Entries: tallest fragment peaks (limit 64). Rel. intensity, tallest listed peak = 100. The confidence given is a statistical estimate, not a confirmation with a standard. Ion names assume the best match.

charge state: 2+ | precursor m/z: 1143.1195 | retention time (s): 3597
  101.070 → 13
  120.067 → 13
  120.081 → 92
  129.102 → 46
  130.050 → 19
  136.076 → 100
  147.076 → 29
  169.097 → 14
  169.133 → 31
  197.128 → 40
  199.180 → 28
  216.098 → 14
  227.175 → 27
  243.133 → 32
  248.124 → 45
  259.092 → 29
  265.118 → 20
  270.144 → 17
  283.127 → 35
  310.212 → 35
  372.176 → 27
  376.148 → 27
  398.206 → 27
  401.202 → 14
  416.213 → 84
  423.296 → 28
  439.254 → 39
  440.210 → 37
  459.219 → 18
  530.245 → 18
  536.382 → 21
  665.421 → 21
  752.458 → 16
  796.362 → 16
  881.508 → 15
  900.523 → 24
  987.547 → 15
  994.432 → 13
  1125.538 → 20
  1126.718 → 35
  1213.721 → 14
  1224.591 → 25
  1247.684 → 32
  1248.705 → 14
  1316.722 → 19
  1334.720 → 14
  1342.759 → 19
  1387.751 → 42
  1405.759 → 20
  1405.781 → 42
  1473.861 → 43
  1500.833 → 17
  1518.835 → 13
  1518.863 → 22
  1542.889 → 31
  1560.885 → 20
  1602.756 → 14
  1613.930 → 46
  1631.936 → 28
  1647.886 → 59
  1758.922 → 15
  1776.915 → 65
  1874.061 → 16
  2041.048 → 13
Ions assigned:
| m/z | ion |
|---|---|
| 120.067 | y1 |
| 120.081 | imm F |
| 136.076 | imm Y |
| 199.180 | a2 |
| 227.175 | b2 |
| 265.118 | y2-H2O |
| 283.127 | y2 |
| 310.212 | internal-LPV |
| 372.176 | internal-LEE |
| 401.202 | internal-SALE |
| 423.296 | b4 |
| 439.254 | internal-PVLE |
| 536.382 | b5 |
| 665.421 | b6 |
| 752.458 | b7 |
| 881.508 | b8-H2O |
| 1213.721 | b11 |
| 1342.759 | b12-H2O |
| 1473.861 | b13 |
| 1542.889 | b14-H2O |
| 1560.885 | b14 |
| 1613.930 | b15-H2O |
| 1631.936 | b15 |
| 1874.061 | b17 |
| 2041.048 | y18-H2O |
Candidate sequences:
1. LLPVLESFKVSFLSALEEYT	0.99
Chemical formula: C109H169N21O32 | Calculated monoisotopic mass: 2284.2243 Da | Mass error: +0.1 ppm | Explained intensity: 41% | Cleavages seen: 12 of 19 | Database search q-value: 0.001 | Precursor neutral mass: 2284.224 Da

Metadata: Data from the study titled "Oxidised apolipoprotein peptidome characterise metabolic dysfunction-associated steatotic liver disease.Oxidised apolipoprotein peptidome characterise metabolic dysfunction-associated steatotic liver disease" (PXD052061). The specimen is from Homo sapiens. The sample: material: serum. Take into account that no protease digestion was applied to these peptides. The instrument in this experiment was Q Exactive.